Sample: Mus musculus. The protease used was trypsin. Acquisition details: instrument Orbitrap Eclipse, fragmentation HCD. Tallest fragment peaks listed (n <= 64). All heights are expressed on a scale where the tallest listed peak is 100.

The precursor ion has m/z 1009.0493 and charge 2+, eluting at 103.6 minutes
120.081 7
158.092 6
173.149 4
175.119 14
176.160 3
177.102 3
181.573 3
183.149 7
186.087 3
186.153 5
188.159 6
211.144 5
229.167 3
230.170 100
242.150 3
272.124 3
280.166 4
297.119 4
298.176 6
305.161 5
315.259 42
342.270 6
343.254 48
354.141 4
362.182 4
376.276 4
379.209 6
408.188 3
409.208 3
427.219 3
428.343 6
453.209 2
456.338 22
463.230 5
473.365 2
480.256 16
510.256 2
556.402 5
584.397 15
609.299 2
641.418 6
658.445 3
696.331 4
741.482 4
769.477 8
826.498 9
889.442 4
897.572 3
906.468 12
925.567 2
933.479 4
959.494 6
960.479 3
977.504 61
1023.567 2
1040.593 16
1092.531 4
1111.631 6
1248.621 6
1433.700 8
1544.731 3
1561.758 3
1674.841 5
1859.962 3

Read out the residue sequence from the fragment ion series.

From precursor m/z 1009.0493 and charge 2+, the neutral mass comes to 2016.084 Da.

The y series goes from the C-terminus, and its starting value is water plus a proton (19.018):
y1 175.119: +156.101 = R
y3 379.209: +204.090 = maybe F + G; order not shown
y4 480.256: +101.047 = T
y5 609.299: +129.043 = E
y6 696.331: +87.032 = S
y8 906.468: +210.137 = maybe L/I + P; order not shown
y9 977.504: +71.036 = A
y10 1092.531: +115.027 = D
y ion 1248.621: +156.090 = maybe R, or G + V; order not shown
y ion 1433.700: +185.079 = maybe A + N, or G + Q; order not shown
y ion 1561.758: +128.058 = Q
y ion 1674.841: +113.083 = L/I
What is left from the last y ion to MH+: 342.25 = L/I with the terminal +229.16

The b series goes from the N-terminus, and its starting value is a proton (1.007):
b1 343.254: +342.247 = L/I with the terminal +229.16
b2 456.338: +113.084 = L/I
b3 584.397: +128.059 = Q
b4 641.418: +57.021 = G
b5 769.477: +128.059 = Q
b6 826.498: +57.021 = G
b7 925.567: +99.069 = V
b8 1040.593: +115.026 = D
b9 1111.631: +71.038 = A

What the steps support is [TMT6plex]-LLQGQGVDA<gap 210.137>SET<gap 204.090>R; they leave the rest open. Mass does not tell L from I, so L stands for either.

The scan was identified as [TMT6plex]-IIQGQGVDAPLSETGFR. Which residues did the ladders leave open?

210.137 Da is PL, whose residues add up to 210.137.
204.090 Da is GF, whose residues add up to 204.090.
Whole peptide: calculated 2016.084 Da, measured 2016.084.

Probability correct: 0.99
Fragment assignments:
- 120.081: imm F
- 158.092: y1-17
- 175.119: y1
- 183.149: internal-PL-28
- 186.087: internal-QG
- 211.144: internal-PL
- 230.170: cleaved tag
- 242.150: internal-IQ
- 272.124: internal-GVD
- 280.166: internal-PLS-18
- 298.176: internal-PLS
- 305.161: y2-17
- 315.259: a1
- 343.254: b1
- 362.182: y3-17
- 379.209: y3
- 427.219: internal-PLSE
- 428.343: a2
- 456.338: b2
- 463.230: y4-17
- 480.256: y4
- 556.402: a3
- 584.397: b3
- 609.299: y5
- 641.418: b4
- 696.331: y6
- 741.482: a5
- 769.477: b5
- 826.498: b6
- 889.442: y8-17
- 897.572: a7
- 906.468: y8
- 925.567: b7
- 959.494: y9-18
- 960.479: y9-17
- 977.504: y9
- 1023.567: b8-17
- 1040.593: b8
- 1092.531: y10
- 1111.631: b9
- 1248.621: y12
- 1433.700: y14
- 1544.731: y15-17
- 1561.758: y15
- 1674.841: y16